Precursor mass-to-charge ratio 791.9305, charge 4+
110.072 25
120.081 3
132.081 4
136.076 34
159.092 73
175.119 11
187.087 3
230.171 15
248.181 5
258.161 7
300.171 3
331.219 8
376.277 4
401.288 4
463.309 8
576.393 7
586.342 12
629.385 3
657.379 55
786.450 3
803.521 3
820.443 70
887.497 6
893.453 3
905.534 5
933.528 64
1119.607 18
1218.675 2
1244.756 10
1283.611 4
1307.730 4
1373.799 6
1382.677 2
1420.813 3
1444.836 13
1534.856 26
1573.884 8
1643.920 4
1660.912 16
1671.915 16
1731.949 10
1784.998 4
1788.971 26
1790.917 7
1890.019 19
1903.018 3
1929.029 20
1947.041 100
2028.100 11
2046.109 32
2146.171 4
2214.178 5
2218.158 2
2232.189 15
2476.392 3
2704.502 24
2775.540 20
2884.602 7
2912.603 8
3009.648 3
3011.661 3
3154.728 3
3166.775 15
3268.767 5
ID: (+229.16)-TPSAAYLWVGTGASEAEK(+229.16)TGAQELLR
Confidence: 0.99
Other contenders: none
Mods: a TMT 6/10/11-plex tag on the N-terminus and a TMT 6/10/11-plex tag on K18 | Precursor mass error: +0.3 ppm | Bond coverage: 19 of 25 | From protein: Gelsolin (GSN, P06396) | Location: 598-623 | Organism: Homo sapiens | Precursor neutral mass: 3163.693 Da | Residues whose order the peaks leave open: P2-A4, G20-E23
Peaks accounted for: 175.119 is y1+, 401.288 is y3+, 786.450 is y7+, 887.497 is y8+, 1244.756 is y9+, 1373.799 is y10+, 1444.836 is y11+, 1573.884 is y12+, 1660.912 is y13+, 1731.949 is y14+, 1788.971 is y15+, 1890.019 is y16+, 1947.041 is y17+, 2046.109 is y18+, 2232.189 is y19+, 331.219 is b1+, 586.342 is b4+, 657.379 is b5+, 820.443 is b6+, 933.528 is b7+, 1119.607 is b8+, 1218.675 is b9+, 1929.029 is y17-H2O+, 2028.100 is y18-H2O+, 2214.178 is y19-H2O+, 629.385 is a5+, 905.534 is a7+, 300.171 is int(LW), 136.076 is Y immonium, 159.092 is W immonium, 230.171 is tag ion

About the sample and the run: The sample was prepared from Homo sapiens. Conditions of this sample: strain: iPSC line with NKX2-1 GFP and SFTPC tdTomato reporters; material: iPSC-derived alveolar epithelial type 2 cells; genotype: doxycycline-inducible KRAS G12D in AAVS1; extract: whole proteome; tmt mix: doxycycline vs vehicle. Enzyme used for proteolysis: trypsin. Data acquired on Q Exactive HF-X. The peak lists were processed by MaxQuant, which moves fragments of known charge to their 1+ m/z.